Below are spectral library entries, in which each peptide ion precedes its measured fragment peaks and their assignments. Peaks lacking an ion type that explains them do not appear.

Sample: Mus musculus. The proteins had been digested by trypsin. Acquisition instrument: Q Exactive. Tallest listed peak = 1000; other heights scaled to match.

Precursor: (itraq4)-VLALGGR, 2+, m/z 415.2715
```
Masse 112.087, Int. 104 = R-NH3 immonium
Masse 145.108, Int. 601 = whole tag
Masse 157.108, Int. 32 = y1-H2O+
Masse 158.092, Int. 274 = y1-NH3+
Masse 175.119, Int. 824 = y1+
Masse 216.182, Int. 158 = a1+
Masse 244.178, Int. 220 = b1+
Masse 272.135, Int. 289 = y3-NH3+
Masse 289.162, Int. 63 = y3+
Masse 298.212, Int. 40 = internal LAL
Masse 357.262, Int. 265 = b2+
Masse 402.247, Int. 34 = y4+
Masse 456.256, Int. 101 = y5-NH3+
Masse 473.283, Int. 386 = y5+
Masse 541.384, Int. 68 = b4+
Masse 569.341, Int. 90 = y6-NH3+
Masse 586.367, Int. 1000 = y6+
```
Certainty: 95%

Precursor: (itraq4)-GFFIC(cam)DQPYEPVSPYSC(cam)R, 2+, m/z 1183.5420
```
Masse 112.087, Int. 21 = R-NH3 immonium
Masse 120.080, Int. 42 = F immonium
Masse 133.043, Int. 36 = C(cam) immonium
Masse 136.076, Int. 66 = Y immonium
Masse 145.108, Int. 29 = whole tag
Masse 158.092, Int. 40 = y1-NH3+
Masse 169.133, Int. 47 = internal PV-CO
Masse 174.134, Int. 106 = a1+
Masse 175.119, Int. 136 = y1+
Masse 185.092, Int. 21 = internal SP
Masse 197.128, Int. 23 = internal PV
Masse 202.130, Int. 293 = b1+
Masse 233.128, Int. 129 = internal PY-CO
Masse 248.070, Int. 77 = internal SC(cam)
Masse 261.123, Int. 100 = internal PY
Masse 266.149, Int. 27 = internal PVS-H2O
Masse 274.122, Int. 24 = internal IC(cam)
Masse 276.065, Int. 40 = internal C(cam)D
Masse 284.160, Int. 74 = internal PVS
Masse 293.112, Int. 33 = internal YE
Masse 295.143, Int. 24 = internal FF
Masse 318.123, Int. 50 = y2-NH3+
Masse 321.204, Int. 310 = a2+
Masse 330.144, Int. 35 = internal SPY-H2O
Masse 335.149, Int. 32 = y2+
Masse 348.155, Int. 77 = internal SPY
Masse 349.199, Int. 681 = b2+
Masse 390.165, Int. 122 = internal PYE
Masse 404.123, Int. 55 = internal C(cam)DQ
Masse 405.154, Int. 89 = y3-NH3+
Masse 422.180, Int. 52 = y3+
Masse 468.273, Int. 763 = a3+
Masse 496.267, Int. 1000 = b3+
Masse 508.185, Int. 28 = internal PYSC(cam)
Masse 544.276, Int. 21 = internal PVSPY
Masse 581.356, Int. 142 = a4+
Masse 609.352, Int. 249 = b4+
Masse 665.271, Int. 126 = y5-NH3+
Masse 682.298, Int. 200 = y5+
Masse 752.304, Int. 70 = y6-NH3+
Masse 769.324, Int. 134 = y6+
Masse 868.393, Int. 23 = y7+
Masse 884.409, Int. 221 = b6+
Masse 947.440, Int. 42 = y8-H2O+
Masse 948.426, Int. 58 = y8-NH3+
Masse 965.450, Int. 521 = y8+
Masse 1012.465, Int. 68 = b7+
Masse 1094.492, Int. 40 = y9+
Masse 1354.609, Int. 167 = y11+
Masse 1465.643, Int. 68 = y12-NH3+
Masse 1482.664, Int. 42 = y12+
```
Certainty: 99%

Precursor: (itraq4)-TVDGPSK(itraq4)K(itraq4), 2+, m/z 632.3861
```
Masse 145.109, Int. 178 = whole tag
Masse 218.162, Int. 119 = a1+
Masse 246.156, Int. 256 = b1+
Masse 291.215, Int. 224 = y1+
Masse 345.225, Int. 50 = b2+
Masse 402.762, Int. 470 = y5++
Masse 460.252, Int. 550 = b3+
Masse 563.415, Int. 62 = y2+
Masse 623.383, Int. 230 = prec-H2O++
Masse 650.448, Int. 69 = y3+
Masse 747.498, Int. 233 = y4+
Masse 786.510, Int. 54 = y5-H2O+
Masse 804.518, Int. 1000 = y5+
Masse 919.543, Int. 214 = y6+
Masse 1018.612, Int. 205 = y7+
```
Certainty: 99%

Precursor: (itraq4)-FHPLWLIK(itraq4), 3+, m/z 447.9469
```
Masse 110.071, Int. 276 = H immonium
Masse 120.081, Int. 772 = F immonium
Masse 145.108, Int. 292 = whole tag
Masse 159.091, Int. 739 = W immonium
Masse 291.214, Int. 1000 = y1+
Masse 292.177, Int. 203 = b1+
Masse 387.270, Int. 120 = y2-NH3+
Masse 401.240, Int. 115 = a2+
Masse 404.299, Int. 756 = y2+
Masse 429.236, Int. 649 = b2+
Masse 517.381, Int. 404 = y3+
Masse 611.377, Int. 97 = a4+
Masse 639.376, Int. 165 = b4+
Masse 703.469, Int. 111 = y4+
```
Certainty: 99%